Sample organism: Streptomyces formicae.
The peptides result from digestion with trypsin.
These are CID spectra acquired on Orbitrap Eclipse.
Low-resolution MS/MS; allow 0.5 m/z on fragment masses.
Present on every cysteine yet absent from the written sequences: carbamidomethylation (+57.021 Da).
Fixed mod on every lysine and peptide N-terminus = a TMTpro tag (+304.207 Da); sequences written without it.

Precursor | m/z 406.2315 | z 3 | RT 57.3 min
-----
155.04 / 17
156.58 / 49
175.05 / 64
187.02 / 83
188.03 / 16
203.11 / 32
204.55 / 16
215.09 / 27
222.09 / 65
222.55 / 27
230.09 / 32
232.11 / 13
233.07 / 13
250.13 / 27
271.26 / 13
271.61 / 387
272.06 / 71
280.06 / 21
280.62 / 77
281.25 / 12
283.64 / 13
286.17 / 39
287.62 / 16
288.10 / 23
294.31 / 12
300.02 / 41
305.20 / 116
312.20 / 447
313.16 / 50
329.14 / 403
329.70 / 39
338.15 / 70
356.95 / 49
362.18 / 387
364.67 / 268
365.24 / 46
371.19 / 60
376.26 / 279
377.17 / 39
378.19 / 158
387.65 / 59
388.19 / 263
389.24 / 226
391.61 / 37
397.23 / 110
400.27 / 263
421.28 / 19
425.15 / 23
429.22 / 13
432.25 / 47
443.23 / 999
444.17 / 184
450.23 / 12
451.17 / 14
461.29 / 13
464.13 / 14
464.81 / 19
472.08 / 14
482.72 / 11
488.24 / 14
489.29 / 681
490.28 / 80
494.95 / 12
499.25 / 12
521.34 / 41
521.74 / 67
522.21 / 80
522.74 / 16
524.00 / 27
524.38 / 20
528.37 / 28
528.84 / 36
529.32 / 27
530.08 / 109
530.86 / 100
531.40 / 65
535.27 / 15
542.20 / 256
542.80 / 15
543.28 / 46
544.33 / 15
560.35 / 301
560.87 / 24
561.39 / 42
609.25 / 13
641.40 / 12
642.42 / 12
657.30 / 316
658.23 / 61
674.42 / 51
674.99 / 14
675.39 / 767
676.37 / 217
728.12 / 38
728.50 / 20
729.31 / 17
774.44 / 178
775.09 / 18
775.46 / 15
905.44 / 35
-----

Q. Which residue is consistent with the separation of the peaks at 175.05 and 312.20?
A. The gap is 137.15, which matches histidine (H), residue mass 137.06.

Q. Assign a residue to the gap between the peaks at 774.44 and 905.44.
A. The residue mass of methionine (M) is 131.04, which matches the gap of 131.00.

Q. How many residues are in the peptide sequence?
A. 8 residues long.

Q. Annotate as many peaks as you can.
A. 175.05 [y1+ +R] | 312.20 [y2+ +H] | 156.58 [y2++] | 443.23 [y3+ +M] | 222.09 [y3++] | 542.20 [y4+ +V] | 271.61 [y4++] | 657.30 [y5+ +D] | 329.14 [y5++] | 364.67 [y6++ +A] | 376.26 [b1+ +A] | 489.29 [b2+ +L] | 560.35 [b3+ +A] | 675.39 [b4+ +D] | 338.15 [b4++] | 774.44 [b5+ +V] | 388.19 [b5++] | 905.44 [b6+ +M] | 522.21 [b7++ +H] | 425.15 [y3-H2O+] | 400.27 [parent-H2O+++] | 377.17 [b1+ isotope] | 444.17 [y3+ isotope] | 490.28 [b2+ isotope] | 658.23 [y5+ isotope] | 676.37 [b4+ isotope]

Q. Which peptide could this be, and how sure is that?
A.
1) ALADVMHR, probability 99%

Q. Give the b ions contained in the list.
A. b1, b2, b3, b4, b5, b6 and b7.

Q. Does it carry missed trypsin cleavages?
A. Zero missed sites.